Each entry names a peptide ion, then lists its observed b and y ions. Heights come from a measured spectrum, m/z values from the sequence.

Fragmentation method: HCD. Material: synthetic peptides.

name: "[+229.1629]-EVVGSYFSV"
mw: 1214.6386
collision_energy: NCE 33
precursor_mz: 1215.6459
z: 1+
mzs: [1098.57, 1011.53, 864.47, 701.40, 614.37, 557.35, 458.28, 359.21]
intensities: [20, 43, 57, 71, 41, 79, 100, 74]
label: ["b8", "b7", "b6", "b5", "b4", "b3", "b2", "b1"]

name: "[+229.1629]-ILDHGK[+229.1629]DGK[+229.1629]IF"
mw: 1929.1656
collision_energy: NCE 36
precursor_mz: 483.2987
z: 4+
mzs: [808.48, 794.47, 737.92, 708.42, 693.45, 680.41, 647.88, 636.43, 619.37, 611.88, 583.37, 571.37, 561.86, 551.34, 529.98, 492.29, 456.34, 453.94, 432.26, 413.25, 389.25, 383.23, 374.91, 354.72, 343.25, 279.17, 166.09]
intensities: [9, 2, 2, 2, 17, 7, 3, 3, 5, 81, 14, 100, 1, 11, 2, 1, 10, 20, 13, 33, 1, 12, 12, 26, 17, 2, 5]
label: ["y5", "y10++", "y9++", "b4", "y4", "y8++", "b8++", "y3", "b7++", "y7++", "y6++", "b3", "b6++", "b9+++", "y10+++", "y9+++", "b2", "y8+++", "b8+++", "b7+++", "y6+++", "b5++", "b6+++", "b4++", "b1", "y2", "y1"]

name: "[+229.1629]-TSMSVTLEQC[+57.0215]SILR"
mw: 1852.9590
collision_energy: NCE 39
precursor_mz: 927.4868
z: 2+
mzs: [1679.85, 1523.76, 1305.68, 1218.65, 1206.62, 1119.58, 1078.57, 1018.53, 949.52, 905.45, 836.44, 776.41, 735.39, 648.35, 636.32, 549.29, 488.32, 418.25, 401.29, 331.22, 288.20, 175.12]
intensities: [6, 12, 11, 7, 10, 18, 24, 11, 22, 23, 46, 39, 35, 10, 49, 34, 14, 51, 10, 49, 12, 100]
label: ["b13", "y13", "y11", "y10", "b9", "y9", "b8", "y8", "b7", "y7", "b6", "y6", "b5", "y5", "b4", "b3", "y4", "b2", "y3", "b1", "y2", "y1"]

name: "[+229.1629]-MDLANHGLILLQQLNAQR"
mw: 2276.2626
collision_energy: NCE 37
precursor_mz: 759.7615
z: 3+
mzs: [1366.82, 1309.80, 1196.71, 1083.63, 1081.57, 970.54, 968.48, 911.46, 857.46, 774.94, 774.40, 729.40, 710.91, 660.36, 654.37, 601.34, 597.83, 589.32, 541.29, 488.26, 484.74, 476.24, 456.23, 374.21, 361.21, 303.18, 175.12]
intensities: [9, 5, 16, 26, 1, 25, 2, 2, 19, 1, 39, 11, 2, 11, 6, 6, 20, 9, 48, 5, 100, 25, 25, 2, 1, 1, 6]
label: ["y12", "y11", "y10", "y9", "b8", "y8", "b7", "b6", "y7", "b12++", "b5", "y6", "b11++", "b4", "b10++", "y5", "b9++", "b3", "b8++", "y4", "b7++", "b2", "b6++", "y3", "b1", "y2", "y1"]

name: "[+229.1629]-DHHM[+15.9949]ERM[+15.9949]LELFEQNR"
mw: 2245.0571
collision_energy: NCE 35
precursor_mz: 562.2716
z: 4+
mzs: [935.46, 850.91, 814.38, 806.42, 777.37, 740.86, 720.83, 693.33, 634.63, 619.32, 588.94, 567.61, 546.26, 526.25, 518.58, 482.26, 480.89, 448.20, 437.88, 417.22, 400.18, 383.68, 351.17, 347.17, 345.20, 310.16, 289.16, 256.12, 175.12]
intensities: [4, 5, 3, 19, 8, 5, 21, 50, 5, 4, 3, 13, 82, 6, 5, 61, 21, 8, 2, 38, 12, 3, 5, 6, 100, 13, 11, 2, 44]
label: ["y7", "b11++", "y12++", "y6", "b10++", "y11++", "b9++", "y5", "y14+++", "b3", "y13+++", "b11+++", "y4", "b6++", "b10+++", "b2", "b9+++", "b5++", "b8+++", "y3", "b7+++", "b4++", "b6+++", "y5++", "b1", "b3++", "y2", "b4+++", "y1"]

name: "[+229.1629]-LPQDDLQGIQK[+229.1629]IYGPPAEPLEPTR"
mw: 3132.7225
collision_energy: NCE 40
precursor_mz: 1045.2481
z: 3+
mzs: [1925.07, 1797.01, 1439.75, 1396.24, 1337.73, 1326.67, 1283.69, 1226.18, 1211.67, 1209.67, 1168.66, 1163.61, 1147.15, 1112.12, 1106.58, 1096.58, 1048.09, 1039.56, 1019.58, 1014.58, 1009.53, 986.07, 963.04, 912.48, 911.50, 904.54, 899.01, 848.00, 841.44, 798.42, 712.40, 683.39, 615.35, 568.37, 553.80, 502.26, 440.31, 373.22, 343.25, 276.17, 175.12]
intensities: [1, 3, 16, 6, 6, 44, 3, 3, 4, 8, 5, 48, 1, 3, 42, 15, 6, 10, 2, 8, 17, 5, 5, 8, 10, 9, 4, 24, 8, 37, 90, 22, 2, 6, 3, 8, 3, 66, 100, 1, 24]
label: ["y15", "y14", "y13", "y23++", "b10", "y12", "y21++", "y20++", "b18++", "b9", "y19++", "y11", "b17++", "y18++", "y10", "b8", "y17++", "b7", "y16++", "b14++", "y9", "b13++", "y15++", "y8", "b6", "b12++", "y14++", "b11++", "y7", "b5", "y6", "b4", "y5", "b3", "y10++", "y4", "b2", "y3", "b1", "y2", "y1"]

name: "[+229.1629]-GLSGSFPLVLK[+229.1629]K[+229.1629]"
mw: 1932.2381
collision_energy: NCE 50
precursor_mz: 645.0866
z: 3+
mzs: [1200.72, 1155.82, 1087.63, 1058.77, 988.57, 945.69, 875.48, 846.62, 778.43, 733.53, 631.36, 578.42, 544.33, 529.89, 487.31, 473.35, 423.81, 400.28, 376.28, 367.27, 287.19]
intensities: [1, 4, 5, 1, 14, 5, 8, 11, 58, 13, 100, 9, 49, 1, 31, 2, 2, 36, 46, 1, 62]
label: ["b10", "y6", "b9", "y5", "b8", "y4", "b7", "y3", "b6", "y2", "b5", "y6++", "b4", "y5++", "b3", "y4++", "y3++", "b2", "y1", "y2++", "b1"]

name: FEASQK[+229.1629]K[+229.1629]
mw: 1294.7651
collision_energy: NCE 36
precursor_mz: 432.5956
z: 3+
mzs: [574.86, 510.33, 474.82, 431.30, 376.28, 367.27, 348.16, 277.12]
intensities: [29, 100, 35, 14, 21, 14, 2, 21]
label: ["y6++", "y5++", "y4++", "y3++", "y1", "y2++", "b3", "b2"]

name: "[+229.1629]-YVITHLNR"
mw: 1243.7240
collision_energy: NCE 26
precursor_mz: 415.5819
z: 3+
mzs: [843.49, 753.44, 706.43, 640.35, 605.39, 539.30, 535.81, 492.30, 478.79, 422.25, 402.25, 393.23, 377.22, 320.68, 289.16, 270.16, 175.12]
intensities: [5, 7, 46, 39, 62, 68, 11, 100, 7, 21, 97, 32, 5, 23, 26, 63, 60]
label: ["b5", "y6", "b4", "y5", "b3", "y4", "b7++", "b2", "b6++", "b5++", "y3", "b1", "y6++", "y5++", "y2", "y4++", "y1"]

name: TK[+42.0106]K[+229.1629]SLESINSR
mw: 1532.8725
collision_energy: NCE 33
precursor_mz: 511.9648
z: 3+
mzs: [905.47, 818.44, 716.92, 716.45, 705.35, 631.87, 629.42, 576.31, 489.28, 479.79, 415.27, 376.19, 358.73, 315.21, 272.16, 262.15, 175.12]
intensities: [26, 14, 6, 4, 98, 100, 7, 52, 11, 8, 12, 9, 32, 67, 22, 3, 8]
label: ["y8", "y7", "y10++", "b4", "y6", "y9++", "b3", "y5", "y4", "b6++", "b5++", "y3", "b4++", "b3++", "b2", "y2", "y1"]

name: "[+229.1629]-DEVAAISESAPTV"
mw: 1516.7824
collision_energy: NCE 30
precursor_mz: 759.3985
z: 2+
mzs: [1202.61, 1131.57, 1044.56, 915.50, 828.47, 715.38, 644.35, 573.31, 474.24, 387.22, 345.20, 316.19, 219.13]
intensities: [23, 20, 11, 9, 46, 44, 14, 8, 4, 5, 2, 100, 16]
label: ["b10", "b9", "y11", "b7", "b6", "b5", "b4", "b3", "b2", "y4", "b1", "y3", "y2"]

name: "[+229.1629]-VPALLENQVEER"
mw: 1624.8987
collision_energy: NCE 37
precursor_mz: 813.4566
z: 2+
mzs: [1451.79, 1322.75, 1297.67, 1200.62, 1193.71, 1129.58, 1094.64, 1016.50, 966.58, 903.42, 852.54, 774.37, 723.50, 660.33, 649.34, 610.41, 532.27, 497.33, 433.20, 426.29, 329.24, 304.16, 175.12]
intensities: [2, 1, 100, 7, 1, 8, 3, 11, 4, 10, 7, 20, 10, 4, 2, 16, 5, 10, 4, 2, 86, 26, 25]
label: ["b11", "b10", "y11", "y10", "b9", "y9", "b8", "y8", "b7", "y7", "b6", "y6", "b5", "y5", "y11++", "b4", "y4", "b3", "y3", "b2", "b1", "y2", "y1"]

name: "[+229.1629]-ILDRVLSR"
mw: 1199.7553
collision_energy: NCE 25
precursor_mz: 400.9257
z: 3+
mzs: [571.37, 513.83, 474.30, 470.31, 456.34, 429.76, 413.77, 375.24, 364.24, 343.25, 315.71, 262.15, 237.66, 188.12, 175.12]
intensities: [51, 21, 21, 10, 11, 6, 3, 32, 28, 11, 100, 10, 1, 2, 12]
label: ["b3", "b7++", "y4", "b6++", "b2", "y7++", "b5++", "y3", "b4++", "b1", "y5++", "y2", "y4++", "y3++", "y1"]

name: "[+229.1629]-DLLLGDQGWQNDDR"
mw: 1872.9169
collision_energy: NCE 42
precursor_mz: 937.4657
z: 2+
mzs: [1529.73, 1303.57, 1190.48, 1041.58, 1018.43, 984.56, 890.38, 856.50, 833.35, 741.47, 684.45, 647.27, 571.37, 519.22, 458.28, 405.17, 345.20, 290.15, 175.12]
intensities: [1, 2, 3, 3, 8, 2, 2, 10, 1, 3, 8, 2, 30, 3, 50, 3, 100, 51, 50]
label: ["y13", "y11", "y10", "b8", "y8", "b7", "y7", "b6", "y6", "b5", "b4", "y5", "b3", "y4", "b2", "y3", "b1", "y2", "y1"]